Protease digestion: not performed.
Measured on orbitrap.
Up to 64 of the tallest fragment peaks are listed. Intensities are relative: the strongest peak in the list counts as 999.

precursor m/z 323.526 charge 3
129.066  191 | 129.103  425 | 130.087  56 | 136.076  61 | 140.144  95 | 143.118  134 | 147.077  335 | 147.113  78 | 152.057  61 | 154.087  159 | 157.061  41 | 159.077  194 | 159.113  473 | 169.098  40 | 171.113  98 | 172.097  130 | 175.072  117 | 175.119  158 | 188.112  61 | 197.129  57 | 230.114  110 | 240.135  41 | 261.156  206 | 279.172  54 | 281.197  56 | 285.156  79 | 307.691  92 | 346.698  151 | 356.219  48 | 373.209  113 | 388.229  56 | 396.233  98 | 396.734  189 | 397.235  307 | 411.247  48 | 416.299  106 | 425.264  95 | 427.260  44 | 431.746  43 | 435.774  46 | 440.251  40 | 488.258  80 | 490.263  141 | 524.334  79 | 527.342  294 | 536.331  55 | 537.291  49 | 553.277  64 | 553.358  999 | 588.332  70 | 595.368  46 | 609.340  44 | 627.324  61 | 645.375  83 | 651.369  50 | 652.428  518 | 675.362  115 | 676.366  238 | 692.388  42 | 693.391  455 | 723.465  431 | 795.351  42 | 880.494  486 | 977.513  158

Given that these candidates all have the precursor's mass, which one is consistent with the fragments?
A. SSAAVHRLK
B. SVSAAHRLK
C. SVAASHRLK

A fits best. The matched b and y ions number 7 for A, 4 for B and 5 for C.

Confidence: high
Explained peaks: 553.36 (y4), 652.43 (y5), 723.47 (y6), 129.10 (y1-H2O), 147.08 (a2), 175.07 (b2), 230.11 (internal-SAA), 416.30 (y3), 147.11 (y1), 553.28 (b6), 130.09 (y1-NH3), 536.33 (y4-NH3), 157.06 (b2-H2O)